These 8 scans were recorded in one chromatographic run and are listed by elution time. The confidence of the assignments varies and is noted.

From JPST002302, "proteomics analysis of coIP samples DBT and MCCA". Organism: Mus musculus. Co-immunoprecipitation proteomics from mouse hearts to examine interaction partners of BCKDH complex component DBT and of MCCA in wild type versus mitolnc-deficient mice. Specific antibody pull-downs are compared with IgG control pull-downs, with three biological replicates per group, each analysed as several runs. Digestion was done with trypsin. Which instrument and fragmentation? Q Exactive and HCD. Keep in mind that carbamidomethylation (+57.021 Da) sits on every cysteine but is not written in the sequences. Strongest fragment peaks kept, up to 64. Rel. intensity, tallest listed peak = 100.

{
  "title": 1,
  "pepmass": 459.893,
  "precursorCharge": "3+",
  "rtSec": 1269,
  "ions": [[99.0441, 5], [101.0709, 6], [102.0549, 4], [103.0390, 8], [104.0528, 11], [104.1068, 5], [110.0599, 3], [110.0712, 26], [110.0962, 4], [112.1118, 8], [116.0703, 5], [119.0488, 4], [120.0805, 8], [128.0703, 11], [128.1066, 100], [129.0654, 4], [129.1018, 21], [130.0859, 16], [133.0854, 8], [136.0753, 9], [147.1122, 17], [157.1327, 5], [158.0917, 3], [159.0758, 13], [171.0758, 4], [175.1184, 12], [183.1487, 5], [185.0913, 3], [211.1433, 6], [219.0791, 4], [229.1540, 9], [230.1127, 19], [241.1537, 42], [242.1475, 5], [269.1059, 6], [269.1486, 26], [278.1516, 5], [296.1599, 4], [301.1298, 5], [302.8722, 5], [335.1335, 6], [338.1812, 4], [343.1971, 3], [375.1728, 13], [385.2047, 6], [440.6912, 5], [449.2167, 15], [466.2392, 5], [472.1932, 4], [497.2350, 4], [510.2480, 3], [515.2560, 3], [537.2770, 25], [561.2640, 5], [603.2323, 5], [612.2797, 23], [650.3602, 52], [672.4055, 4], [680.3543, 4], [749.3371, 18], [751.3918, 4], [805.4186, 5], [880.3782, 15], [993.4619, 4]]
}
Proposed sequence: [Acetyl]-LTGAIMHYGNMK - 85%; else anything else - 15%
PTMs: acetylation on the N-terminus
Monoisotopic mass: 1376.6581 Da
Species: Mus musculus
Interpreted peaks: 101.0709 -> internal-GA-CO | 104.0528 -> Imm-M | 110.0712 -> Imm-H | 128.1066 -> a1 | 129.0654 -> internal-GA | 129.1018 -> y1-H2O | 130.0859 -> y1-NH3 | 136.0753 -> Imm-Y | 147.1122 -> y1 | 159.0758 -> internal-TG | 229.1540 -> a2 | 230.1127 -> internal-TGA | 242.1475 -> internal-GAI | 269.1059 -> internal-MH | 278.1516 -> y2 | 296.1599 -> b3-H2O | 301.1298 -> internal-HY | 335.1335 -> internal-YGN | 343.1971 -> internal-TGAI | 375.1728 -> y6^2 | 385.2047 -> b4 | 440.6912 -> y7^2 | 449.2167 -> y4 | 472.1932 -> internal-HYGN | 497.2350 -> y8^2 | 561.2640 -> y10^2 | 612.2797 -> y5 | 749.3371 -> y6 | 880.3782 -> y7 | 993.4619 -> y8

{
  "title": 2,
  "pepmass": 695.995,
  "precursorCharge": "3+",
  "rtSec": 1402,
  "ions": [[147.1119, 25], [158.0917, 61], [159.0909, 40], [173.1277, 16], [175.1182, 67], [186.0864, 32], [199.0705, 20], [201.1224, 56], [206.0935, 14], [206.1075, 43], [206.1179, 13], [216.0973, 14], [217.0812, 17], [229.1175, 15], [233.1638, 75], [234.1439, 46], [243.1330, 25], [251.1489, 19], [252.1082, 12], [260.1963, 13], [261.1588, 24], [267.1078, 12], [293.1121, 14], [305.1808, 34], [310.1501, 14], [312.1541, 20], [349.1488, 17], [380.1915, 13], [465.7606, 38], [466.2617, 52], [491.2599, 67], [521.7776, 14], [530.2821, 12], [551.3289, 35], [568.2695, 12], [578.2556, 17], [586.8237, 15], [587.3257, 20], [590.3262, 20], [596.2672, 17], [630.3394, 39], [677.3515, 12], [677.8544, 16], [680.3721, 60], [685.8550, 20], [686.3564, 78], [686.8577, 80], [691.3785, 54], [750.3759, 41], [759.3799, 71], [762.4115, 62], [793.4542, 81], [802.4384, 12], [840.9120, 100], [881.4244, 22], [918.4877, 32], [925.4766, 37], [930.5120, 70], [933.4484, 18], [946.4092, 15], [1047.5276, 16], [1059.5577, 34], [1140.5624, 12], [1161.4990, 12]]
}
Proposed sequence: LFTAHN[Deamidated]NM[Oxidation]TNYATVWASK - 55%; else LFTAHNN[Deamidated]M[Oxidation]TNYATVWASK - 40%
Species: Mus musculus
Interpreted peaks (top candidate): 147.1119 -> y1 | 159.0909 -> Imm-W | 233.1638 -> a2 | 234.1439 -> y2 | 261.1588 -> b2 | 305.1808 -> y3 | 310.1501 -> internal-TAH | 349.1488 -> internal-NYA | 491.2599 -> y4 | 590.3262 -> y5 | 691.3785 -> y6 | 762.4115 -> y7 | 925.4766 -> y8 | 946.4092 -> b8 | 1140.5624 -> y10 | 1161.4990 -> b10

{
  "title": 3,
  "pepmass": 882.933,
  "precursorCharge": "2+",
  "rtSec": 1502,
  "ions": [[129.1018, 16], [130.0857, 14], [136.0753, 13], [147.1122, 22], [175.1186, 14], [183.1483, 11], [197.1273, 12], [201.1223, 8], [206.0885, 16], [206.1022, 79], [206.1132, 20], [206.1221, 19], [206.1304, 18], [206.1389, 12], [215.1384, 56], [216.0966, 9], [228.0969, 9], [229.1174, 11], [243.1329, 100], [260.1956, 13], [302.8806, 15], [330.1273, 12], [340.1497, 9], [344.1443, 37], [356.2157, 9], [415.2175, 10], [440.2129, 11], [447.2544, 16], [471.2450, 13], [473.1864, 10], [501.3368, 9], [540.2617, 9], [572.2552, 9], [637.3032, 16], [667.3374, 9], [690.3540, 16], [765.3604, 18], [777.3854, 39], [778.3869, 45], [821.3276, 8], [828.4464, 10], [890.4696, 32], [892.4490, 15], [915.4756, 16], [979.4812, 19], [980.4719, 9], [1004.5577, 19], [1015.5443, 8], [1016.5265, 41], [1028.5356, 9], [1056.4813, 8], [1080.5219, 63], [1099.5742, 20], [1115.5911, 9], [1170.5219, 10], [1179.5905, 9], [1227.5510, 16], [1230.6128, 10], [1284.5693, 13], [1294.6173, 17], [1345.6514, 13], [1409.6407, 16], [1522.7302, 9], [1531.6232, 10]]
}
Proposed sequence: LELDDVTSN[Deamidated]M[Oxidation]EQIIK - 90%; else LELDDVTSNM[Oxidation]EQ[Deamidated]IIK - 5%
PTMs: deamidation on N9 and oxidation on M10
Monoisotopic mass: 1763.8499 Da
Interpreted peaks (top candidate): 129.1018 -> y1-H2O | 130.0857 -> y1-NH3 | 147.1122 -> y1 | 215.1384 -> a2 | 243.1329 -> b2 | 260.1956 -> y2 | 330.1273 -> internal-DDV | 344.1443 -> internal-LDD | 356.2157 -> b3 | 471.2450 -> b4 | 473.1864 -> internal-ELDD | 501.3368 -> y4 | 667.3374 -> b6-H2O | 828.4464 -> y7-CH4SO | 892.4490 -> y7 | 915.4756 -> y8-CH4SO | 979.4812 -> y8 | 1016.5265 -> y9-CH4SO | 1080.5219 -> y9 | 1115.5911 -> y10-CH4SO | 1179.5905 -> y10 | 1230.6128 -> y11-CH4SO | 1294.6173 -> y11 | 1345.6514 -> y12-CH4SO | 1409.6407 -> y12 | 1522.7302 -> y13

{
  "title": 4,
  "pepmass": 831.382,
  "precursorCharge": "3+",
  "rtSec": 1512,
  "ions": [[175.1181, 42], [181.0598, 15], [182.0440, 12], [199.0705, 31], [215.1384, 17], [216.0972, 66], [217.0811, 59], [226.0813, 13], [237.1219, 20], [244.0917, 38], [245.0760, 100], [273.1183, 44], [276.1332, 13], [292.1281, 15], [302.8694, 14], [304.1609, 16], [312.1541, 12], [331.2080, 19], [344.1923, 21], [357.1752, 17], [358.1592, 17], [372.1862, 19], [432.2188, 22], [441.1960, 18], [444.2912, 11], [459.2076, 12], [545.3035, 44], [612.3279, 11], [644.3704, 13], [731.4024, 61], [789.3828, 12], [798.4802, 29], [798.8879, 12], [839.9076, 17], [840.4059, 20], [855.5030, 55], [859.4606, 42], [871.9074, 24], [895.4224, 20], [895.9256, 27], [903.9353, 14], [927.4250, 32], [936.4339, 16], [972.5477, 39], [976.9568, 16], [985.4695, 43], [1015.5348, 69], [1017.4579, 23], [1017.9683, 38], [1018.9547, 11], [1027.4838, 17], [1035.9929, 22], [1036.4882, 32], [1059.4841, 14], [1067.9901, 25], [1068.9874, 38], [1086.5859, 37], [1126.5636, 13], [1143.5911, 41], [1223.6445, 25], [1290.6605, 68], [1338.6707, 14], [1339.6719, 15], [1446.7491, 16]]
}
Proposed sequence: N[Deamidated]ELTYQM[Oxidation]EQDHNLQSVLQER - 75%; else NELTYQ[Deamidated]M[Oxidation]EQDHNLQSVLQER - 15%
Species: Mus musculus
Interpreted peaks (top candidate): 175.1181 -> y1 | 215.1384 -> internal-LT | 216.0972 -> internal-QS | 217.0811 -> a2 | 244.0917 -> internal-QD | 245.0760 -> b2 | 292.1281 -> internal-YQ | 304.1609 -> y2 | 358.1592 -> b3 | 432.2188 -> y3 | 441.1960 -> b4-H2O | 459.2076 -> b4 | 545.3035 -> y4 | 612.3279 -> y10^2 | 644.3704 -> y5 | 731.4024 -> y6 | 789.3828 -> y13-H2O^2 | 839.9076 -> y14-CH4SO^2 | 840.4059 -> y14-CH4SO^2 iso1 | 859.4606 -> y7 | 871.9074 -> y14^2 | 927.4250 -> y15-NH3^2 | 972.5477 -> y8 | 1035.9929 -> y17-CH4SO^2 | 1036.4882 -> y17-CH4SO^2 iso1 | 1059.4841 -> y17-NH3^2 | 1067.9901 -> y17^2 | 1086.5859 -> y9 | 1223.6445 -> y10 | 1338.6707 -> y11 | 1339.6719 -> y11 iso1

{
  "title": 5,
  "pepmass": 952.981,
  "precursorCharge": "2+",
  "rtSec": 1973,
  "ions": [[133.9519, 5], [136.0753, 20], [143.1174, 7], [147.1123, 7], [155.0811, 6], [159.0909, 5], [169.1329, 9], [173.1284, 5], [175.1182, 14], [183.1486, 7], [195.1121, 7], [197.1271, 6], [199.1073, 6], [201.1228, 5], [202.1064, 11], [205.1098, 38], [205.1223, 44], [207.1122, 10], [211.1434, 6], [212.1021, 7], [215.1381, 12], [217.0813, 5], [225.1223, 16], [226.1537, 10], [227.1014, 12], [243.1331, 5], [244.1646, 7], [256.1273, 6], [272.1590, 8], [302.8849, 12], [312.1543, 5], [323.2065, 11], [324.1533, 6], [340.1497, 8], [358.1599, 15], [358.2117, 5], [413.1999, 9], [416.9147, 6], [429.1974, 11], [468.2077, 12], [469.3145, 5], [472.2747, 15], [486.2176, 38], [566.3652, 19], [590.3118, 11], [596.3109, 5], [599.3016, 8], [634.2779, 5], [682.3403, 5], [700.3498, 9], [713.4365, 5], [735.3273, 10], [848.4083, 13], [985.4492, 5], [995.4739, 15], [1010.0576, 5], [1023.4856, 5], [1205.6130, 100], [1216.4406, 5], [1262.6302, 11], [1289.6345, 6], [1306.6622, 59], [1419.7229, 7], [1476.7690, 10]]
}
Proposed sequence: [Acetyl]-LSDAGITPLFLTSQEDR - 85%; else anything else - 15%
PTMs: acetylation on the N-terminus
Monoisotopic mass: 1903.9527 Da
Species: Mus musculus
Interpreted peaks: 175.1182 -> y1 | 183.1486 -> internal-PL-CO | 199.1073 -> internal-TP | 211.1434 -> internal-PL | 215.1381 -> a2 | 225.1223 -> b2-H2O | 243.1331 -> b2 | 272.1590 -> internal-GIT | 340.1497 -> b3-H2O | 358.1599 -> b3 | 358.2117 -> internal-PLF | 429.1974 -> b4 | 468.2077 -> b5-H2O | 486.2176 -> b5 | 599.3016 -> b6 | 634.2779 -> y5 | 682.3403 -> b7-H2O | 700.3498 -> b7 | 735.3273 -> y6 | 848.4083 -> y7 | 995.4739 -> y8 | 1205.6130 -> y10 | 1289.6345 -> y11-NH3 | 1306.6622 -> y11 | 1476.7690 -> y13

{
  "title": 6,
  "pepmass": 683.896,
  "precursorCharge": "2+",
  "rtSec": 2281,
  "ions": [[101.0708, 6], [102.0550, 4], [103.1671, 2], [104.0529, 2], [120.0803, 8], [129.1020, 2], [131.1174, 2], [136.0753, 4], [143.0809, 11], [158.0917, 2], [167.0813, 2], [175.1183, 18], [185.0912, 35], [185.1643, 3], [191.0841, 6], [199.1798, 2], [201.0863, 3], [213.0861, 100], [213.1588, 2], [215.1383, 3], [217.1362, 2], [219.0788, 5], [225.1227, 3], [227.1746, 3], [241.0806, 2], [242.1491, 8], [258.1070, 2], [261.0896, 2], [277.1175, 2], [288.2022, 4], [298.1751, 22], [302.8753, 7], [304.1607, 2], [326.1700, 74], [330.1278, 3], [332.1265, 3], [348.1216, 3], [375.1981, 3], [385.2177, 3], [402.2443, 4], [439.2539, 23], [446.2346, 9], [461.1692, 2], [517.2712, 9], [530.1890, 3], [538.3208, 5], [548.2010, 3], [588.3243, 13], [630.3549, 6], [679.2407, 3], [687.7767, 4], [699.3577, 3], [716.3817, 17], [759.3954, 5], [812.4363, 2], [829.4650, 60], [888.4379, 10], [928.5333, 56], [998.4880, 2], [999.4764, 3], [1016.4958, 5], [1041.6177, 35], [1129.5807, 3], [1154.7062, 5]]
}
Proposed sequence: [Delta:H(2)C(2)]-DALLVIQWNIR - 85%; else anything else - 15%
PTMs: an acetaldehyde adduct on the N-terminus
Monoisotopic mass: 1365.7769 Da
Species: Mus musculus
Interpreted peaks: 101.0708 -> Imm-Q | 158.0917 -> y1-NH3 | 175.1183 -> y1 | 185.0912 -> a2 | 185.1643 -> internal-LV-CO | 199.1798 -> internal-LL-CO | 213.0861 -> b2 | 213.1588 -> internal-LV | 227.1746 -> internal-LL | 242.1491 -> internal-IQ | 288.2022 -> y2 | 298.1751 -> a3 | 326.1700 -> b3 | 385.2177 -> y3-NH3 | 402.2443 -> y3 | 439.2539 -> b4 | 538.3208 -> b5 | 588.3243 -> y4 | 699.3577 -> y5-NH3 | 716.3817 -> y5 | 812.4363 -> y6-NH3 | 829.4650 -> y6 | 928.5333 -> y7 | 1041.6177 -> y8 | 1154.7062 -> y9

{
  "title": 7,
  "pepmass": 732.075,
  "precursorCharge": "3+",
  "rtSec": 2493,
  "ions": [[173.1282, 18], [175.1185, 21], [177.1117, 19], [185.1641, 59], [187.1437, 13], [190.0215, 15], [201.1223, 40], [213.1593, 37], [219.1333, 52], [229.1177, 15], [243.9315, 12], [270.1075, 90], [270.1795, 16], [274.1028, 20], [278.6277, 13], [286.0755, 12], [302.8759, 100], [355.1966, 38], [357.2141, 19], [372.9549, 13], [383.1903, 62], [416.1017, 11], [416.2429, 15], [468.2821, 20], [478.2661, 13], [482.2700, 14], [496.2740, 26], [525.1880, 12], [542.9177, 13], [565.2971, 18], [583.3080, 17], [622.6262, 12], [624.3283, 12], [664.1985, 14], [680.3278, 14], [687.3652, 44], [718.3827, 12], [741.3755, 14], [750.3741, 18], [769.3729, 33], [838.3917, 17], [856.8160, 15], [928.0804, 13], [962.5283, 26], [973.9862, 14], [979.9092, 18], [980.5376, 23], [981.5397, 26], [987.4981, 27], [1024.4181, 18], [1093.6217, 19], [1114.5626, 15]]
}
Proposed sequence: VIGSPTPLNTLLPGDLLSGESI isolated at M+1 - 90%
PTMs: none
Monoisotopic mass: 2192.1940 Da
Species: Mus musculus
Interpreted peaks: 185.1641 -> a2 | 201.1223 -> y2-H2O | 213.1593 -> b2 | 219.1333 -> y2 | 270.1075 -> internal-PGD | 270.1795 -> b3 | 274.1028 -> internal-SGE | 355.1966 -> internal-IGSP | 357.2141 -> b4 | 383.1903 -> internal-SPTP | 496.2740 -> internal-PGDLL | 583.3080 -> internal-PGDLLS | 962.5283 -> b10-H2O | 980.5376 -> b10 | 981.5397 -> b10 iso1 | 987.4981 -> y10 | 1093.6217 -> b11

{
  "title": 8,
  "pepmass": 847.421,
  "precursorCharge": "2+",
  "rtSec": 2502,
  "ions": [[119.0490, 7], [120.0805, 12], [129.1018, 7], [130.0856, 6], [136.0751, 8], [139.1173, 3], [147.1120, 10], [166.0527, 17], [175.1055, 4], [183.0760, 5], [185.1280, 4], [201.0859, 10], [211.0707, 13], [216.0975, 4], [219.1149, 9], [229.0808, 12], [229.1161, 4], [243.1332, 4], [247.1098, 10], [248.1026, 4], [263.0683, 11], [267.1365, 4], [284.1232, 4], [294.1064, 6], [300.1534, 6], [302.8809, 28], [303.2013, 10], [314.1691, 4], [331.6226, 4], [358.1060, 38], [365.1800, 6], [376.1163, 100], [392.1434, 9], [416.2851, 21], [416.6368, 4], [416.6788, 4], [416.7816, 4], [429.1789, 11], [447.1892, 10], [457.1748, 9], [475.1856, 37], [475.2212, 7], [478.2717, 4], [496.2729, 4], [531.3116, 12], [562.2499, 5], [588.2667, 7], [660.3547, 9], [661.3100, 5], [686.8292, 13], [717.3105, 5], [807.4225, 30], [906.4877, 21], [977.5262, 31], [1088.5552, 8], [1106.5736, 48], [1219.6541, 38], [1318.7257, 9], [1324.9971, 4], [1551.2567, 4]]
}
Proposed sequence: [Acetyl]-ADM[Oxidation]VIEAVFEDLGVK - 80%; else anything else - 20%
Interpreted peaks: 120.0805 -> Imm-F | 129.1018 -> y1-H2O | 130.0856 -> y1-NH3 | 147.1120 -> y1 | 201.0859 -> a2 | 211.0707 -> b2-H2O | 219.1149 -> internal-M[Oxidation]V-CO | 229.0808 -> b2 | 229.1161 -> internal-DL | 243.1332 -> internal-IE | 247.1098 -> internal-M[Oxidation]V | 263.0683 -> internal-DM[Oxidation] | 300.1534 -> internal-EAV | 303.2013 -> y3 | 314.1691 -> internal-IEA | 358.1060 -> b3-H2O | 376.1163 -> b3 | 392.1434 -> internal-FED | 416.2851 -> y4 | 447.1892 -> a4 | 457.1748 -> b4-H2O | 475.1856 -> b4 | 475.2212 -> internal-DM[Oxidation]VI | 531.3116 -> y5 | 588.2667 -> b5 | 660.3547 -> y6 | 717.3105 -> b6 | 807.4225 -> y7 | 906.4877 -> y8 | 977.5262 -> y9 | 1088.5552 -> y10-H2O | 1106.5736 -> y10 | 1219.6541 -> y11 | 1318.7257 -> y12